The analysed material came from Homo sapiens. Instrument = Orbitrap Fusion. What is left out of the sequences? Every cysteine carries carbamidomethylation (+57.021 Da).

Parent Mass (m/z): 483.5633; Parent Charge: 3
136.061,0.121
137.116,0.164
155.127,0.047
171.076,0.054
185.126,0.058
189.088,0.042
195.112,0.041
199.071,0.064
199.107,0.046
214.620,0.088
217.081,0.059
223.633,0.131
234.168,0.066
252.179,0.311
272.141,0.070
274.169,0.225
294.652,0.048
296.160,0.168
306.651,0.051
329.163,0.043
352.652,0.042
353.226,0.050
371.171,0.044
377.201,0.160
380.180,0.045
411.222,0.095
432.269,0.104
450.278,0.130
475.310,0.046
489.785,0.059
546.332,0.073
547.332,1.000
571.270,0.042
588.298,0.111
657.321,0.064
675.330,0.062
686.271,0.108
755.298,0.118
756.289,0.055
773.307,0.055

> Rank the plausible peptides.
K[+8.0142]GNS[+79.9663]PNSEPPTPK[+8.0142]
Certainty: near certain
Close rivals: nothing close

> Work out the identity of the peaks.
{"137.116": "y1-18", "155.127": "y1", "189.088": "internal SE-28", "195.112": "internal PP", "199.071": "internal SE-18", "199.107": "internal PT", "217.081": "internal SE", "234.168": "y2-18", "252.179": "y2", "274.169": "y5^2", "294.652": "b6-98^2", "296.160": "internal PPT", "353.226": "y3", "377.201": "b4-98", "432.269": "y4-18", "450.278": "y4", "547.332": "y5", "588.298": "b6-98", "675.330": "b7-98", "686.271": "b6", "755.298": "b7-18", "756.289": "b7-18 iso1", "773.307": "b7"}

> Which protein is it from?
Protein PRRC2A (PRRC2A, P48634), residues 377 to 389.

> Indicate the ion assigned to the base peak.
The ion at m/z 547.332 is y5, corresponding to the last 5 residues (PPTPK), charge 1+.